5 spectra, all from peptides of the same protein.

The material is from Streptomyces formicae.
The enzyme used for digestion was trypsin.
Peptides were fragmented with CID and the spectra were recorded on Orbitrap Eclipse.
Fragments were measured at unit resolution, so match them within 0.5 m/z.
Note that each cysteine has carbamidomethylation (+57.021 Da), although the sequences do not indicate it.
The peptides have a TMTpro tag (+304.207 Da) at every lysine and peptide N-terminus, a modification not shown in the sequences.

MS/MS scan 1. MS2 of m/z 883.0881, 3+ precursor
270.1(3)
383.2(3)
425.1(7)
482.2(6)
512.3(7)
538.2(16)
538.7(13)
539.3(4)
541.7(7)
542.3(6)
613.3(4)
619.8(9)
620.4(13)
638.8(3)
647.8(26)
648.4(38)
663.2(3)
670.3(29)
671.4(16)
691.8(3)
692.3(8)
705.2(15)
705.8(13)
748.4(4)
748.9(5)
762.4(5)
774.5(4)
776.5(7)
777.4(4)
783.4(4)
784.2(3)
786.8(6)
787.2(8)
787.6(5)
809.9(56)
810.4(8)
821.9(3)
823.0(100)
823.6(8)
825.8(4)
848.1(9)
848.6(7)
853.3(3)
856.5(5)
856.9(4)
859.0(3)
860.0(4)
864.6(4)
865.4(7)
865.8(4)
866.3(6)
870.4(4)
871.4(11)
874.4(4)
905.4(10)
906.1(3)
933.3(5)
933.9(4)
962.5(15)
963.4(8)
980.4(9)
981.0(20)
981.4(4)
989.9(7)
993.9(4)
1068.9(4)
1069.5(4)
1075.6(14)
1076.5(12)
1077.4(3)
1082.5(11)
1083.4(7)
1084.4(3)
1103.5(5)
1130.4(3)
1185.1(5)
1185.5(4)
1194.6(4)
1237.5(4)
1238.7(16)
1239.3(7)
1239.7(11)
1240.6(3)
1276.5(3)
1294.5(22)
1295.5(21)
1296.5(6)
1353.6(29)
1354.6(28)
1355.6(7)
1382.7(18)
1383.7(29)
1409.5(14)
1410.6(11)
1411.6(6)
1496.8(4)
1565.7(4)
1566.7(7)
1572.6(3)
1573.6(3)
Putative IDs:
- GWDLEGLYDPDPDSIGTSYSR (near certain)
Marked peaks: 425.1 (y3); 512.3 (y4); 613.3 (y5); 670.3 (y6); 870.4 (y8); 1082.5 (y10); 541.7 (y10²⁺); 1294.5 (y12); 647.8 (y12²⁺); 1409.5 (y13); 705.2 (y13²⁺); 1572.6 (y14); 786.8 (y14²⁺); 663.2 (b3); 776.5 (b4); 905.4 (b5); 962.5 (b6); 1075.6 (b7); 538.2 (b7²⁺); 1238.7 (b8); 619.8 (b8²⁺); 1353.6 (b9); 1565.7 (b11); 1276.5 (y12-H2O); 823.0 (b12-H2O²⁺); 980.4 (b15-H2O²⁺); 748.4 (a4); 671.4 (y6 M+1); 777.4 (b4 M+1); 963.4 (b6 M+1); 1076.5 (b7 M+1); 1083.4 (y10 M+1); 1295.5 (y12 M+1); 1354.6 (b9 M+1); 1410.6 (y13 M+1); 1573.6 (y14 M+1)

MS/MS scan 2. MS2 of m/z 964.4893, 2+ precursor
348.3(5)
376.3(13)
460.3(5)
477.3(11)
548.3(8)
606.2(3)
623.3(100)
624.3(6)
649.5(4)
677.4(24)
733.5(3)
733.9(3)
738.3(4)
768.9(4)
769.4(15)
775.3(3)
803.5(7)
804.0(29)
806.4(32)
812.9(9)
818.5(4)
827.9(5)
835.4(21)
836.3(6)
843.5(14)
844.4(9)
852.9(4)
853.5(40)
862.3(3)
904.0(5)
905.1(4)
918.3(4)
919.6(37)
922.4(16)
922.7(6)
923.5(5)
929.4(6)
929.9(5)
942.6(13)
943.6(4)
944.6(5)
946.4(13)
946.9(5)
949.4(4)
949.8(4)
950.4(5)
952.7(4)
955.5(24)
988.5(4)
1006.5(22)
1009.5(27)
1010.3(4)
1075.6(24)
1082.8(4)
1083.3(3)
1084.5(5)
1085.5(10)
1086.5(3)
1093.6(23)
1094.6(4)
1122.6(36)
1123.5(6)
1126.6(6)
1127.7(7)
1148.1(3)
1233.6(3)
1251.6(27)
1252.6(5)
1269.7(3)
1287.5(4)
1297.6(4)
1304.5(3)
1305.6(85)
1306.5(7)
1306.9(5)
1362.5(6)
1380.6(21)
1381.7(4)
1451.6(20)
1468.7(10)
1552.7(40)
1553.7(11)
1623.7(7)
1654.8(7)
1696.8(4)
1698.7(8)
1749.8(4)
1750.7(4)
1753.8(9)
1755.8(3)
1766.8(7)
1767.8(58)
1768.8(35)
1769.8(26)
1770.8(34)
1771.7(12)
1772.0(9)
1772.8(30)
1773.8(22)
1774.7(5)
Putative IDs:
- ATAEELSSPDYWVR (near certain)
Marked peaks: 460.3 (y3); 623.3 (y4); 738.3 (y5); 835.4 (y6); 922.4 (y7); 1009.5 (y8); 1122.6 (y9); 1251.6 (y10); 1380.6 (y11); 1451.6 (y12); 1552.7 (y13); 376.3 (b1); 477.3 (b2); 548.3 (b3); 677.4 (b4); 806.4 (b5); 919.6 (b6); 1006.5 (b7); 1093.6 (b8); 1305.6 (b10); 1468.7 (b11); 1654.8 (b12); 1753.8 (b13); 606.2 (y4-NH3); 818.5 (y6-NH3); 1233.6 (y10-H2O); 988.5 (b7-H2O); 1075.6 (b8-H2O); 1287.5 (b10-H2O); 348.3 (a1); 649.5 (a4); 955.5 (precursor-H2O²⁺); 624.3 (y4 M+1); 836.3 (y6 M+1); 1010.3 (y8 M+1); 1094.6 (b8 M+1); 1123.5 (y9 M+1); 1252.6 (y10 M+1); 1306.5 (b10 M+1); 1381.7 (y11 M+1); 1553.7 (y13 M+1)

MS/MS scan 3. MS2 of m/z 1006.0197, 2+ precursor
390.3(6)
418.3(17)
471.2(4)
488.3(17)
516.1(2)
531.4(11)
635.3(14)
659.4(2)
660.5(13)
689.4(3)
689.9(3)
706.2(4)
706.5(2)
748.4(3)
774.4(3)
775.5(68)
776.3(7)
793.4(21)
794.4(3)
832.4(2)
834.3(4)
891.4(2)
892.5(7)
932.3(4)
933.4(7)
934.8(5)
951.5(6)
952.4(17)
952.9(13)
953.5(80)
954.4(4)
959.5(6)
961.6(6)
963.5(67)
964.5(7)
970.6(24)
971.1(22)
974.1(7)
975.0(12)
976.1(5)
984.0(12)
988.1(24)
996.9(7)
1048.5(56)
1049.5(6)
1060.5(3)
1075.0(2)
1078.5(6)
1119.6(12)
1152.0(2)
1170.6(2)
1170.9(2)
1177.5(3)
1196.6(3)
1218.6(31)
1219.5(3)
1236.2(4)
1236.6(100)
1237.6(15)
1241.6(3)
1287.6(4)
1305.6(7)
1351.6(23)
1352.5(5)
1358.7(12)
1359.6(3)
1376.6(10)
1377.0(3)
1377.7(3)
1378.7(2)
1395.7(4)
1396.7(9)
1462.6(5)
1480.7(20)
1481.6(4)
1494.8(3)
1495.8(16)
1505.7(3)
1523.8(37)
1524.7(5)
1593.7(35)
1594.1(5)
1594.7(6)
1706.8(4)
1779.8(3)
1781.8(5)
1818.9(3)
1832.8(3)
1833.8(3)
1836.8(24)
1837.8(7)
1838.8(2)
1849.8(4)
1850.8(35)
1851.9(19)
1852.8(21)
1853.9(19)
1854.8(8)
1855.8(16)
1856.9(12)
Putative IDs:
- LLEDGTDAVSAFPTDR (near certain)
Marked peaks: 488.3 (y4); 635.3 (y5); 706.2 (y6); 793.4 (y7); 892.5 (y8); 963.5 (y9); 1078.5 (y10); 1236.6 (y12); 1351.6 (y13); 1480.7 (y14); 1593.7 (y15); 418.3 (b1); 531.4 (b2); 660.5 (b3); 775.5 (b4); 832.4 (b5); 1048.5 (b7); 1119.6 (b8); 1218.6 (b9); 1305.6 (b10); 1376.6 (b11); 1523.8 (b12); 1836.8 (b15); 471.2 (y4-NH3); 689.4 (y6-NH3); 1060.5 (y10-H2O); 1462.6 (y14-H2O); 1287.6 (b10-H2O); 1358.7 (b11-H2O); 1505.7 (b12-H2O); 1818.9 (b15-H2O); 390.3 (a1); 1495.8 (a12); 794.4 (y7 M+1); 964.5 (y9 M+1); 1049.5 (b7 M+1); 1237.6 (y12 M+1); 1352.5 (y13 M+1); 1359.6 (b11-H2O M+1); 1481.6 (y14 M+1); 1524.7 (b12 M+1); 1837.8 (b15 M+1)

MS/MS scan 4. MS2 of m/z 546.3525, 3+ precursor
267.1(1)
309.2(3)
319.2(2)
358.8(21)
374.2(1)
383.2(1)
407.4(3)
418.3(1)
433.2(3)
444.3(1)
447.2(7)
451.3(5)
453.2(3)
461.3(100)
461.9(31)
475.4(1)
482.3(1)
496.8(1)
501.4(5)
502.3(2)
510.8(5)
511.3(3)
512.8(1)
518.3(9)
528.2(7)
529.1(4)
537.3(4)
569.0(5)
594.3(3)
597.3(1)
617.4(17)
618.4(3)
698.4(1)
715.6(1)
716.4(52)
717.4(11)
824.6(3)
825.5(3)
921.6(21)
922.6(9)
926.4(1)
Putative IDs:
- AAAVVPPLLGGLVR (near certain)
Marked peaks: 501.4 (y5); 824.6 (y8); 921.6 (y9); 461.3 (y9²⁺); 510.8 (y10²⁺); 447.2 (b2); 518.3 (b3); 617.4 (b4); 716.4 (b5); 358.8 (b5²⁺); 569.0 (b9²⁺); 502.3 (y5 M+1); 618.4 (b4 M+1); 717.4 (b5 M+1); 922.6 (y9 M+1)

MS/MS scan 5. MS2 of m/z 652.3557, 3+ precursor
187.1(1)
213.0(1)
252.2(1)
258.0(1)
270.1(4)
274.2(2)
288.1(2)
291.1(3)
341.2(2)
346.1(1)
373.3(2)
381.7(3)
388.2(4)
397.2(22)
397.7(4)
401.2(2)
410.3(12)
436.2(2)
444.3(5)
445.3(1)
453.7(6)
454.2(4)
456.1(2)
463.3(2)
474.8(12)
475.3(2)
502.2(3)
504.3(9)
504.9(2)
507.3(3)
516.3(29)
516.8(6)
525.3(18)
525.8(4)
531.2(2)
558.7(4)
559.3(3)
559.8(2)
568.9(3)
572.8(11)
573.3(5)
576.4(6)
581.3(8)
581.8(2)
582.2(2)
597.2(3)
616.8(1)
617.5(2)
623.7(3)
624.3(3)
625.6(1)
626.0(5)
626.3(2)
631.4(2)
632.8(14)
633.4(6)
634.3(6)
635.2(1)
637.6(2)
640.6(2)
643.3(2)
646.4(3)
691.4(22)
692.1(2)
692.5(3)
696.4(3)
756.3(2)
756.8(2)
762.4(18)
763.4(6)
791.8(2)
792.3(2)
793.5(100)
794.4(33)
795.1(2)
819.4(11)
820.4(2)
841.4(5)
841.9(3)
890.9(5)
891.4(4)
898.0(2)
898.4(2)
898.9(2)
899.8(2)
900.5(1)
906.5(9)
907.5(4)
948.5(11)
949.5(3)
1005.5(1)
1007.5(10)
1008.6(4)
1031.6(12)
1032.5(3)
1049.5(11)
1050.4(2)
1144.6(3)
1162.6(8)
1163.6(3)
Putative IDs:
- SALDAGETLPDHAVVR (near certain)
Marked peaks: 274.2 (y2); 373.3 (y3); 444.3 (y4); 581.3 (y5); 696.4 (y6); 793.5 (y7); 397.2 (y7²⁺); 906.5 (y8); 453.7 (y8²⁺); 1007.5 (y9); 504.3 (y9²⁺); 568.9 (y10²⁺); 632.8 (y12²⁺); 463.3 (b2); 576.4 (b3); 691.4 (b4); 762.4 (b5); 819.4 (b6); 410.3 (b6²⁺); 948.5 (b7); 474.8 (b7²⁺); 1049.5 (b8); 525.3 (b8²⁺); 1162.6 (b9); 581.8 (b9²⁺); 841.4 (b14²⁺); 890.9 (b15²⁺); 1031.6 (b8-H2O); 1144.6 (b9-H2O); 572.8 (b9-H2O²⁺); 516.3 (b8-H2O²⁺ or y15-H2O³⁺); 445.3 (y4 M+1); 763.4 (b5 M+1); 794.4 (y7 M+1); 820.4 (b6 M+1); 907.5 (y8 M+1); 949.5 (b7 M+1); 1008.6 (y9 M+1); 1032.5 (b8-H2O M+1); 1050.4 (b8 M+1); 1163.6 (b9 M+1)

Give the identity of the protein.
Malonyl CoA-acyl carrier protein transacylase (KY5_7337, A0A291QLM9).